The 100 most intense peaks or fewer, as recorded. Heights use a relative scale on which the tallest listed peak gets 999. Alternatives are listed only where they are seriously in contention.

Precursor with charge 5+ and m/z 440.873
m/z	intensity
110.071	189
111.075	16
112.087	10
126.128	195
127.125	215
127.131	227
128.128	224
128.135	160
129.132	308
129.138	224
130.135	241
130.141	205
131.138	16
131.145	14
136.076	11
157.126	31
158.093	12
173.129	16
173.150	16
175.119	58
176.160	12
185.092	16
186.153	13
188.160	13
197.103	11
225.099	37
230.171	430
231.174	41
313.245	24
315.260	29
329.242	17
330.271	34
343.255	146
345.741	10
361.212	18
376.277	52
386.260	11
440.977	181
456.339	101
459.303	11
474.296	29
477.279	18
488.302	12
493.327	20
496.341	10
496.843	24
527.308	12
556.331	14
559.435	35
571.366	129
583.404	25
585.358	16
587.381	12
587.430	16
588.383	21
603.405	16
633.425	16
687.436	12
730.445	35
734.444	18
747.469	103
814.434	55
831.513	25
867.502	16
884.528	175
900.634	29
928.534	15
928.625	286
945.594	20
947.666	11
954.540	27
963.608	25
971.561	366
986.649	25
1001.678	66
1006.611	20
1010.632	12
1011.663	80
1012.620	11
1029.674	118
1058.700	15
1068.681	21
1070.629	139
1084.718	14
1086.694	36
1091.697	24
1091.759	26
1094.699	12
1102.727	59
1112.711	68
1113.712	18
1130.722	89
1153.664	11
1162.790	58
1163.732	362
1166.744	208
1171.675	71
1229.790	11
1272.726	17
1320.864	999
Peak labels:
mz,ion
110.071,imm. H
111.075,imm. H isotope
112.087,imm. R-NH3
126.128,tag reporter
127.125,tag reporter
127.131,tag reporter
128.128,tag reporter
128.135,tag reporter
129.132,tag reporter
129.138,tag reporter
130.135,tag reporter
130.141,tag reporter
131.138,tag reporter
131.145,tag reporter
158.093,y1-NH3
175.119,y1
197.103,int SH-CO
225.099,int SH
230.171,whole tag
231.174,whole tag isotope
315.260,a1
343.255,b1
456.339,b2
477.279,y6-H2O 2+
527.308,y7-NH3 2+
571.366,b3
633.425,y3
730.445,y4-NH3
747.469,y4
867.502,y5-NH3
884.528,y5
900.634,a4
928.625,b4
954.540,y6-NH3
971.561,y6
1001.678,a5
1011.663,b5-H2O
1029.674,b5
1070.629,y7
1102.727,a6
1112.711,b6-H2O
1113.712,b6-H2O isotope
1130.722,b6
1153.664,y8-H2O
1171.675,y8
1229.790,b7
1272.726,y9
Assignment: (+229.16)-LLDK(+229.16)TTVSHNTK(+229.16)R
Assignment confidence: 99%
PTMs: a TMT 6/10/11-plex tag on the N-terminus, a TMT 6/10/11-plex tag on K4 and a TMT 6/10/11-plex tag on K12
Calculated mass: 2199.3308 Da
Residues the ladder does not order: T11-K12

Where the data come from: Organism(s): Homo sapiens. Sample conditions: strain: iPSC line with NKX2-1 GFP and SFTPC tdTomato reporters; material: iPSC-derived alveolar epithelial type 2 cells; genotype: doxycycline-inducible KRAS G12D in AAVS1; extract: whole proteome; tmt mix: doxycycline vs vehicle. Digestion: trypsin. Acquisition was done on Q Exactive HF-X. The software merged each recognised isotope cluster into one peak at charge 1.